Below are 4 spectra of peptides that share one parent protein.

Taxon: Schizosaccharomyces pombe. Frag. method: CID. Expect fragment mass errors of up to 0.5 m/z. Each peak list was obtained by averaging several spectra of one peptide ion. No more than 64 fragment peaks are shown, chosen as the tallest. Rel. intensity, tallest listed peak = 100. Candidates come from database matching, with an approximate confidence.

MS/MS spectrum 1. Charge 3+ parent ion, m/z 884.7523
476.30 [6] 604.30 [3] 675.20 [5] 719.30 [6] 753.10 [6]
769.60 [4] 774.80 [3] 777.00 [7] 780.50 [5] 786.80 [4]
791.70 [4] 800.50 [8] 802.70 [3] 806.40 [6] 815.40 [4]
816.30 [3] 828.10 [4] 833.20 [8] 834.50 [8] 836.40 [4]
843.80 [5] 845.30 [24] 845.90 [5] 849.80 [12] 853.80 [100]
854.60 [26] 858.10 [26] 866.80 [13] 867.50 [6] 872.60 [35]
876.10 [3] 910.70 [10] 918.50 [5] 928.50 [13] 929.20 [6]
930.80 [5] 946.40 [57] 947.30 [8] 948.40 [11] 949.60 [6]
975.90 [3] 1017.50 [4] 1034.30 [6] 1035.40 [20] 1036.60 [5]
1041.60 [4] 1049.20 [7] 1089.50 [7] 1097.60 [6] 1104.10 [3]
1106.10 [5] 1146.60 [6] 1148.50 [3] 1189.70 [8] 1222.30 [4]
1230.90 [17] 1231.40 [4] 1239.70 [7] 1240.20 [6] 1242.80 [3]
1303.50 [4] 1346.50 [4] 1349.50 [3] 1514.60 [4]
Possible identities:
1. QEAIDEFIPLFNSLSNDDQDSVR (near certain, 99%)
Matched peaks:
476.30 → y4
604.30 → y5
675.20 → y12++
719.30 → y6
800.50 → b14-H2O++
815.40 → b7-H2O
834.50 → y7
845.30 → y15-NH3++ or y15-H2O++
853.80 → y15++
910.70 → y16++
928.50 → b8-H2O
946.40 → b8
947.30 → b8 M+1
948.40 → y8
949.60 → y8 M+1
1035.40 → y9
1036.60 → y9 M+1
1106.10 → y19++
1146.60 → b20++
1148.50 → y10
1230.90 → b22-H2O++ or b22-NH3++
1239.70 → b22++
1349.50 → y12

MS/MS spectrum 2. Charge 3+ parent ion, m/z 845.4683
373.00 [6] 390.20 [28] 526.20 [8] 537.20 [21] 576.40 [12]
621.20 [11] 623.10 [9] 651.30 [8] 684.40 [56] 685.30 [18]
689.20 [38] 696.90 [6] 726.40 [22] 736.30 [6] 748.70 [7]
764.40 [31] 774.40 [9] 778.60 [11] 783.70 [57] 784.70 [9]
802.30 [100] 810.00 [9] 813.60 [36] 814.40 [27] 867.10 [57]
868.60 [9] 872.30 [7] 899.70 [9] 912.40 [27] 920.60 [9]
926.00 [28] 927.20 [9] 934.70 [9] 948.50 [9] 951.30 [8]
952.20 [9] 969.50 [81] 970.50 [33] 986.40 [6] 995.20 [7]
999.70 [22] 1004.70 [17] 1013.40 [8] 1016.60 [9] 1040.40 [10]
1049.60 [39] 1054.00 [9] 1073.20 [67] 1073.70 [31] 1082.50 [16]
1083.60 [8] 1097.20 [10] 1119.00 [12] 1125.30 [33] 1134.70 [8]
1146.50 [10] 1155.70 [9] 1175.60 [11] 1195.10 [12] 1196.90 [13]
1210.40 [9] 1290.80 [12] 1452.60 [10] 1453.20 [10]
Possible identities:
1. LAIIDYIPLLAQQLGVEFFNEK (near certain, 99%)
Matched peaks:
373.00 → y3-NH3
390.20 → y3
526.20 → b5
537.20 → y4
684.40 → y5
685.30 → y5 M+1
689.20 → b6
774.40 → b14-H2O++ or a7
783.70 → b14++
802.30 → b7
813.60 → y6
867.10 → y15++
912.40 → y7
926.00 → b17++
951.30 → y8-H2O
969.50 → y8
970.50 → y8 M+1
999.70 → b18++
1073.20 → b19++
1082.50 → y9
1083.60 → y9 M+1
1119.00 → y19++
1175.60 → y20++
1195.10 → b21++
1210.40 → y10

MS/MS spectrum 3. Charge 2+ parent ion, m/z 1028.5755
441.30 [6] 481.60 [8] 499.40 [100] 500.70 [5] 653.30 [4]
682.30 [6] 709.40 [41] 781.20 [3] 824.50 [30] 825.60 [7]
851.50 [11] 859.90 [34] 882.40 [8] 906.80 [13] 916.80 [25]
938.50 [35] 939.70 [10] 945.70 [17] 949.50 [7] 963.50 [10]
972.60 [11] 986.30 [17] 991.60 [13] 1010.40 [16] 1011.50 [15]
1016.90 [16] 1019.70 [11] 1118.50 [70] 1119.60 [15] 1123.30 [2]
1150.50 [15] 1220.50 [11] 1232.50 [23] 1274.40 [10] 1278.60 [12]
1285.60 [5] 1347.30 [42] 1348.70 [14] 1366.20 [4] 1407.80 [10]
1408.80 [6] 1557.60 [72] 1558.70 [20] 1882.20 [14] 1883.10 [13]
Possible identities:
1. Q(pyro)ILPTLEQLVNDPIPNIR (near certain, 99%)
Matched peaks:
499.40 → y4
709.40 → y6
824.50 → y7
825.60 → y7 M+1
859.90 → y15++
916.80 → y16++
938.50 → y8
991.60 → a9
1118.50 → b10
1119.60 → b10 M+1
1150.50 → y10
1232.50 → b11
1278.60 → y11
1407.80 → y12
1408.80 → y12 M+1
1557.60 → b14
1558.70 → b14 M+1
1882.20 → b17
1883.10 → b17 M+1

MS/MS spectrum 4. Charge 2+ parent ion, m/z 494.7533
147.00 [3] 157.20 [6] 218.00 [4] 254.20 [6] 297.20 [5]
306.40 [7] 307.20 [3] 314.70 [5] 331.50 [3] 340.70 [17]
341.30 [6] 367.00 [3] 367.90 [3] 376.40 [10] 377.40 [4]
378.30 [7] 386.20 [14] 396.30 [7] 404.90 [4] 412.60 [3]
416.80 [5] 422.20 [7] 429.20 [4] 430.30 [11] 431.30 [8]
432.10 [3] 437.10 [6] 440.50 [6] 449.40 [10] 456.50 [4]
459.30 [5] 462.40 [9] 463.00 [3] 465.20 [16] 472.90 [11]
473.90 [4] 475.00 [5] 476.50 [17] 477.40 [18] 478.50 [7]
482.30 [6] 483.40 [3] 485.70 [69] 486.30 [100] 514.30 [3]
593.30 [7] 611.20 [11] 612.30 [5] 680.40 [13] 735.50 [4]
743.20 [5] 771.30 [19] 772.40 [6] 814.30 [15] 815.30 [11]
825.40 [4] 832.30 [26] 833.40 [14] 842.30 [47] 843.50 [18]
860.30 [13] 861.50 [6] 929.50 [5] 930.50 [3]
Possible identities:
1. RPAATNC(cam)AK (near certain, 98%)
Matched peaks:
147.00 → y1
218.00 → y2
254.20 → b2
386.20 → b7++
396.30 → b4
485.70 → p-H2O++
611.20 → b6
612.30 → b6 M+1
771.30 → b7
772.40 → b7 M+1
814.30 → y8-H2O or a8
832.30 → y8
833.40 → y8 M+1
842.30 → b8

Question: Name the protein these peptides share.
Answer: Protein phosphatase PP2A regulatory subunit A (paa1, Q9UT08).

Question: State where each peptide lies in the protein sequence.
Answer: RPAATNCAK (184-192), QEAIDEFIPLFNSLSNDDQDSVR (200-222), LAIIDYIPLLAQQLGVEFFNEK (419-440), QILPTLEQLVNDPIPNIR (518-535).

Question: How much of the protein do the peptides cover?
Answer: The protein has 590 residues and they cover 72 of them (12%).